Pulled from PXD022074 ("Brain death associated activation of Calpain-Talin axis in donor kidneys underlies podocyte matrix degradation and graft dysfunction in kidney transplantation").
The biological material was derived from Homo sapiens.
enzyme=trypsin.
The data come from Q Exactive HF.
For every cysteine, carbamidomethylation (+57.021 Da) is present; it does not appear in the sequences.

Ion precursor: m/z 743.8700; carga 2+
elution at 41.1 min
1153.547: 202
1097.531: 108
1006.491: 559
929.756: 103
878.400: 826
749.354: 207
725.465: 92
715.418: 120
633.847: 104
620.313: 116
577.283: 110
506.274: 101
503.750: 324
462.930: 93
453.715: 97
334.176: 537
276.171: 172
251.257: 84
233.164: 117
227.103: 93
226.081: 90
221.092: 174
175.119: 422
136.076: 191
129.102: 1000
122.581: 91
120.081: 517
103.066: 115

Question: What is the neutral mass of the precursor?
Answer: Taking the proton mass 1.00728 off the m/z and then multiplying by 2 gives 1485.725 Da.

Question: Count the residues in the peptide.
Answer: A total of 12 residues.

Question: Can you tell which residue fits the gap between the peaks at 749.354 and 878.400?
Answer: The spacing comes out at 129.046. That corresponds to glutamate (E), residue mass 129.043.

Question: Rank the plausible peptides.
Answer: YGLFKEENPYAR (almost certain)

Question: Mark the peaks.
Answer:
mz,ion
878.400,y7
1006.491,y8
334.176,b3
120.081,immonium F
175.119,y1
503.750,y8(2+)
749.354,y6
136.076,immonium Y
221.092,b2
276.171,FK internal
620.313,y5
577.283,y9(2+)
506.274,y4